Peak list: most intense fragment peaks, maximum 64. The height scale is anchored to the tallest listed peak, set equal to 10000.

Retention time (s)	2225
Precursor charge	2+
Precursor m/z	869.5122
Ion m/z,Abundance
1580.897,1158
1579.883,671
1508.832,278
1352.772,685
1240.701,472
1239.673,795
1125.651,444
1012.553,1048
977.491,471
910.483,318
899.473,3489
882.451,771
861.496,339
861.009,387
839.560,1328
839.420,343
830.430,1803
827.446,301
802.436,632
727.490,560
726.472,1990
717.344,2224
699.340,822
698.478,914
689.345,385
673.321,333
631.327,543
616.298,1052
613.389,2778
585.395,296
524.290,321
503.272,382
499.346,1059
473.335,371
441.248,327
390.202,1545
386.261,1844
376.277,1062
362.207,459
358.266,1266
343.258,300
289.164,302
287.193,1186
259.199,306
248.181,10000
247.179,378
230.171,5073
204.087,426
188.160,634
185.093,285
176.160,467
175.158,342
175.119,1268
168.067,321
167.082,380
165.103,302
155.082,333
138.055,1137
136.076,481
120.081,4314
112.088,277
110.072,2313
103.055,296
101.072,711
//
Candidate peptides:
1) [TMT6plex]-GVINIIPGSGGIAGQR 90%
Mods: a TMT 6/10/11-plex tag on the N-terminus
Elemental formula: C73[13C]4H133N22[15N]O22
Calculated mass: 1737.0100 Da
Mass error: -0.1 ppm
Intensity explained: 41%
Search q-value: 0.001
From protein: Mitochondrial 10-formyltetrahydrofolate dehydrogenase (ALDH1L2, Q3SY69)
Location: 642-657
Species: Homo sapiens
Marked peaks: 101.072 -> immonium Q, 112.088 -> immonium R-17, 175.119 -> y(1), 230.171 -> tag ion, 259.199 -> a(1), 287.193 -> b(1), 358.266 -> a(2), 386.261 -> b(2), 499.346 -> b(3), 585.395 -> a(4), 613.389 -> b(4), 698.478 -> a(5), 726.472 -> b(5), 839.560 -> b(6), 861.009 -> parent-17^2, 882.451 -> y(10)-17, 899.473 -> y(10), 1012.553 -> y(11), 1125.651 -> y(12), 1239.673 -> y(13), 1352.772 -> y(14)

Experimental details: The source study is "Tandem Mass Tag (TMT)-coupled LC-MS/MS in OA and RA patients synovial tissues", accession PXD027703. Species sampled: Homo sapiens. Experimental condition: run type: fraction series; material: synovial tissue; mixed groups: rheumatoid arthritis pools and osteoarthritis pools; extract: high pH reversed-phase peptide fraction. Enzymatic digestion was performed using trypsin. Precursors were fragmented using HCD; instrument: Q Exactive.